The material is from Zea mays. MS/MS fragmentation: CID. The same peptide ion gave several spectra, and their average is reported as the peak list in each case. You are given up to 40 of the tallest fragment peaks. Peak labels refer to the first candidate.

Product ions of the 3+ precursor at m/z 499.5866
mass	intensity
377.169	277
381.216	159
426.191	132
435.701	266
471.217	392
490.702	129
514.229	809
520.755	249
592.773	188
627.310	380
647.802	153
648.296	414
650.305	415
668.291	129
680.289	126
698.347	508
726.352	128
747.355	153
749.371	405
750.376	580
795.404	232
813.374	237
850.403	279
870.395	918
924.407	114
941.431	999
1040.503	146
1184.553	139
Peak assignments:
377.169 y3
514.229 y4
627.310 y5
698.347 y6
813.374 y7
870.395 y8
435.701 y8++
941.431 y9
471.217 y9++
1040.503 y10
520.755 y10++
1184.553 y12
592.773 y12++
924.407 y9-NH3
647.802 y13-H2O++
648.296 y13-NH3++
Best candidate: LAQGSVAGDAIHDSR
Assignment confidence: near certain, 99%
Share of listed intensity explained: 68% | Backbone bonds with an ion: 9 of 14 | Residues the ladder does not order: L1-Q3, G4-S5, D13-R15